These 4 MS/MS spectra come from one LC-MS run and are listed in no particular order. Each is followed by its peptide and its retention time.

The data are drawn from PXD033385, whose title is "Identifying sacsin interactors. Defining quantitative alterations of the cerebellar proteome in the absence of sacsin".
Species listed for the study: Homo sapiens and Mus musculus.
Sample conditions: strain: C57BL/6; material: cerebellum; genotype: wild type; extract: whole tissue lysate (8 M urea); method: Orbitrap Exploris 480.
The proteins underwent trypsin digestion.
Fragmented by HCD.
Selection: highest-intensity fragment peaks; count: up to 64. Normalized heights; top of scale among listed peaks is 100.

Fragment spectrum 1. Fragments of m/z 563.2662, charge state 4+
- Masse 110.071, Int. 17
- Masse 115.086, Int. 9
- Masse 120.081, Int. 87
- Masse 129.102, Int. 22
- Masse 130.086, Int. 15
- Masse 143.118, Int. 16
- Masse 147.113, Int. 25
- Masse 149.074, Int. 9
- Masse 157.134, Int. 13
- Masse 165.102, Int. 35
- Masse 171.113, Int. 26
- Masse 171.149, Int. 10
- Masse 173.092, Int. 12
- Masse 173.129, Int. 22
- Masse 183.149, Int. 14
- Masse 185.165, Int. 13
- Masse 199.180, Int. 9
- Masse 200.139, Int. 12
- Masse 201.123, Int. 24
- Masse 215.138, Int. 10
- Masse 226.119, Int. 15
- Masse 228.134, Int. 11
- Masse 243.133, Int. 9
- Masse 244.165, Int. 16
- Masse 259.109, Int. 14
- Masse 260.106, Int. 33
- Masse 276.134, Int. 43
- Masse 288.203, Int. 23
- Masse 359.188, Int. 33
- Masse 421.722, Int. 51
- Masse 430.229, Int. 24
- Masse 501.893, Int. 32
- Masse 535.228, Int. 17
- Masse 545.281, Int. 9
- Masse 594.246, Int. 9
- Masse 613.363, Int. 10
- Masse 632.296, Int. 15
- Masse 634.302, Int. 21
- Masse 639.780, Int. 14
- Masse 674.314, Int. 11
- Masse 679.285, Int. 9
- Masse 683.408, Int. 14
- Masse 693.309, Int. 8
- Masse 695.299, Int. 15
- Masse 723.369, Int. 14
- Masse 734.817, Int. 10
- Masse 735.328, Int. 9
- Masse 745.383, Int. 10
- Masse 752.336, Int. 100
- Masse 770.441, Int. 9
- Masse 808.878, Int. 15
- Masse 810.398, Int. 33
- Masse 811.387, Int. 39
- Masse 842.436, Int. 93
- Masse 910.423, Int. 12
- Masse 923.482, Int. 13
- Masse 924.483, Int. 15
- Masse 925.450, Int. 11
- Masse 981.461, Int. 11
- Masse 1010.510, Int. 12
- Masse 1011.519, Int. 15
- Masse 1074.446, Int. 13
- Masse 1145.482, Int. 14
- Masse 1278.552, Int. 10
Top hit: FQMQVLPQCGHAVHEDAPDK
Confidence in the match: 99%
Close rivals: n/a
Assignments: imm H at 110.071; imm F at 120.081; y1-H2O at 129.102; y1-NH3 at 130.086; y1 at 147.113; b2-NH3 at 259.109; b2 at 276.134; y3 at 359.188; y4 at 430.229; y14 3+ at 501.893; b4 at 535.228; internal PQCGHA at 594.246; b5 at 634.302; y12 2+ at 639.780; y13-NH3 2+ at 695.299; y14 2+ at 752.336; y15 2+ at 808.878; y8 at 910.423; y9 at 981.461; y12 at 1278.552
Elution time: 39.7 minutes

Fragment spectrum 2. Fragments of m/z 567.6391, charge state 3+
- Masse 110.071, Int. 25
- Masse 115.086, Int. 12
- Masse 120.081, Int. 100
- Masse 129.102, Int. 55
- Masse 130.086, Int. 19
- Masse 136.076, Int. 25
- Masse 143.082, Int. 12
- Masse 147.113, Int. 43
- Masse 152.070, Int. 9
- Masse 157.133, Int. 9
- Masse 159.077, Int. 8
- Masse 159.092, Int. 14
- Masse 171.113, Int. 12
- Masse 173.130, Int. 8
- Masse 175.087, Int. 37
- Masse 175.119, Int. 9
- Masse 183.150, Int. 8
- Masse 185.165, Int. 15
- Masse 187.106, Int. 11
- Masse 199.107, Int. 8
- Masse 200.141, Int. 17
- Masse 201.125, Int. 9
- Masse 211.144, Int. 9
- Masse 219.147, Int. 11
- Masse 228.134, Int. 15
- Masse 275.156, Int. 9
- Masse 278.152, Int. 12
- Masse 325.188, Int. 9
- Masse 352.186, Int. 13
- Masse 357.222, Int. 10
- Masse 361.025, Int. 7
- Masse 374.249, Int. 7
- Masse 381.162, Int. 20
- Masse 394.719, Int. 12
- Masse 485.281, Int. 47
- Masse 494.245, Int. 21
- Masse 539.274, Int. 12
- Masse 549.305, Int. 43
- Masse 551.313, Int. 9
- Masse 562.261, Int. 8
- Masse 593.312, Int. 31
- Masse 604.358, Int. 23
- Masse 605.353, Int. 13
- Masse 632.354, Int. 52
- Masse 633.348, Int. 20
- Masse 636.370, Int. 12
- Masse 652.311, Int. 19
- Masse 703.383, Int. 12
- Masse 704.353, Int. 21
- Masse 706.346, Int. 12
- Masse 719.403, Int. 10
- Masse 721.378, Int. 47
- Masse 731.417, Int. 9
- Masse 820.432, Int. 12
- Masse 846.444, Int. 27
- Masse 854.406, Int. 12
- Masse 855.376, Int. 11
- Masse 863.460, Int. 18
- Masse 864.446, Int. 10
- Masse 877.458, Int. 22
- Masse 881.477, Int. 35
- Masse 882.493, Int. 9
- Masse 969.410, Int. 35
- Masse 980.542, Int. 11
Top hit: IPTPLNTSGVQVICMK
Confidence in the match: 99%
Close rivals: n/a
Assignments: y1-H2O at 129.102; y1-NH3 at 130.086; y1 at 147.113; a2 at 183.150; b2 at 211.144; y2 at 278.152; internal PLN at 325.188; y3 at 381.162; y4 at 494.245; y5 at 593.312; b6 at 636.370; y6-NH3 at 704.353; b7-H2O at 719.403; y6 at 721.378; y7 at 820.432; b9-H2O at 863.460; b9-NH3 at 864.446; y8 at 877.458; b9 at 881.477; b10 at 980.542
Elution time: 60.9 minutes

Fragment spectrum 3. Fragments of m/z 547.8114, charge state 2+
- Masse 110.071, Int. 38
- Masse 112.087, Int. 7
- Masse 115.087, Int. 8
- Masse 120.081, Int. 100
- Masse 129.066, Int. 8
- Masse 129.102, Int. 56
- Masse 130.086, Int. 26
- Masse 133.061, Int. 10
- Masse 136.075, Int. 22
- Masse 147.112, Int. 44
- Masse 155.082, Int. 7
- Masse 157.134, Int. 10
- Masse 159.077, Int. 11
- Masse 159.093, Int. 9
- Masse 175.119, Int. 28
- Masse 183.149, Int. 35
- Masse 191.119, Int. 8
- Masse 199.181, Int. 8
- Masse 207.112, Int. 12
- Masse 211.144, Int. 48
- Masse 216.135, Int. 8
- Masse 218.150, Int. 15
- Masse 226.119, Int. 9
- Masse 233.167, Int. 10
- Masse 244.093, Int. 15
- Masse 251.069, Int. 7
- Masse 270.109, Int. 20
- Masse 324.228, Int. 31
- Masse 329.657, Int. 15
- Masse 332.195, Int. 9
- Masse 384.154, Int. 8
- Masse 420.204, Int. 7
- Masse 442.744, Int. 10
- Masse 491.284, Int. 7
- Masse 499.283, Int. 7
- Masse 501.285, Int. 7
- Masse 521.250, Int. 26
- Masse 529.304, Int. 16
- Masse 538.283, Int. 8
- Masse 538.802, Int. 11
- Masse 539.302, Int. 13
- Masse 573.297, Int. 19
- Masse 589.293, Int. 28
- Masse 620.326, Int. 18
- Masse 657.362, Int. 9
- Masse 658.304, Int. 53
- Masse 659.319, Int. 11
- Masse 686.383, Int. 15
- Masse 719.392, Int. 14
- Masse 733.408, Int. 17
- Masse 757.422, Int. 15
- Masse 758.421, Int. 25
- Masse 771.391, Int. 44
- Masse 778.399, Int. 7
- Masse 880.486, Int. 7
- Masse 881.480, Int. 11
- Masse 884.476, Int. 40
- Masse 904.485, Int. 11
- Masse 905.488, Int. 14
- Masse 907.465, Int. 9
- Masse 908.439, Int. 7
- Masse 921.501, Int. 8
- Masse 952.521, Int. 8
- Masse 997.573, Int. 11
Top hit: PLLLHTGMGR
Confidence in the match: 99%
Close rivals: n/a
Assignments: imm H at 110.071; imm R-NH3 at 112.087; y1 at 175.119; a2 at 183.149; b2 at 211.144; b3 at 324.228; y6 2+ at 329.657; y4 at 420.204; y8 2+ at 442.744; y9 2+ at 499.283; y5 at 521.250; precursor-H2O 2+ at 538.802; precursor-NH3 2+ at 539.302; y6 at 658.304; y7 at 771.391; y8 at 884.476
Elution time: 30.5 minutes

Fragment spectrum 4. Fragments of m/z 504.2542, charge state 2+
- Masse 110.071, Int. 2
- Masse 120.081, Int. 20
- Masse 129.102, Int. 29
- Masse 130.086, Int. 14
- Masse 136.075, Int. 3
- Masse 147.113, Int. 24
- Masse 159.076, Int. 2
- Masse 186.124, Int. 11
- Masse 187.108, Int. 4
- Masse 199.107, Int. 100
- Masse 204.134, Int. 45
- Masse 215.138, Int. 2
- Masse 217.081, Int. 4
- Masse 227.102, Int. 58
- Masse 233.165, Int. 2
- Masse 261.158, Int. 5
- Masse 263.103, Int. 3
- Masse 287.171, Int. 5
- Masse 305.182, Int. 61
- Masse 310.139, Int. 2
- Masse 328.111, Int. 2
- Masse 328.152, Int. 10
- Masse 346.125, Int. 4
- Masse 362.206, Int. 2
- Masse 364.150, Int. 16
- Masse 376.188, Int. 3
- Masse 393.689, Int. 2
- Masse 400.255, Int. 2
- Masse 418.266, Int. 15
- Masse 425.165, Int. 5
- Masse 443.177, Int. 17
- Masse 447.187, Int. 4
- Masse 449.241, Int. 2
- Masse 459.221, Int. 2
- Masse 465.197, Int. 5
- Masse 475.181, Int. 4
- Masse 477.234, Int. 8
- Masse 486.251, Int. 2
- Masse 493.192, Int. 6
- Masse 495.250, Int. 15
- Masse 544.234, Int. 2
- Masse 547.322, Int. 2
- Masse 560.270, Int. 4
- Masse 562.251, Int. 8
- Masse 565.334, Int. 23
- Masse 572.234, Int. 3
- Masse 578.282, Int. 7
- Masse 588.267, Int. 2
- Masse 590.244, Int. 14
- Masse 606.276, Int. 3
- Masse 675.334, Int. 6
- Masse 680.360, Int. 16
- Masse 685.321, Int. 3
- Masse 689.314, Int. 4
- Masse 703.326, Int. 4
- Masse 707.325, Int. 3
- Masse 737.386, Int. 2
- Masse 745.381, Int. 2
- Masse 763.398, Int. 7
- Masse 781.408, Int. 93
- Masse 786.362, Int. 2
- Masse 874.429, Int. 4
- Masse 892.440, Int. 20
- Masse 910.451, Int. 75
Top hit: PETDFLTGK
Confidence in the match: 99%
Close rivals: n/a
Assignments: imm F at 120.081; y1-H2O at 129.102; y1-NH3 at 130.086; y1 at 147.113; internal TG at 159.076; y2-H2O at 186.124; y2-NH3 at 187.108; a2 at 199.107; y2 at 204.134; internal LT at 215.138; internal TD at 217.081; b2 at 227.102; internal FL-CO at 233.165; internal FL at 261.158; internal DF at 263.103; y3-H2O at 287.171; y3 at 305.182; b3-H2O at 310.139; internal ETD-H2O at 328.111; b3 at 328.152; internal ETD at 346.125; internal FLT at 362.206; internal TDF at 364.150; internal DFL at 376.188; y4-H2O at 400.255; y4 at 418.266; b4-H2O at 425.165; b4 at 443.177; internal TDFL at 477.234; internal ETDF at 493.192; precursor-H2O 2+ at 495.250; y5-H2O at 547.322; a5 at 562.251; y5 at 565.334; b5-H2O at 572.234; b5 at 590.244; a6 at 675.334; y6 at 680.360; b6-H2O at 685.321; b6 at 703.326; y7-H2O at 763.398; y7 at 781.408; b7-H2O at 786.362; y8-H2O at 892.440; y8 at 910.451
Elution time: 52.1 minutes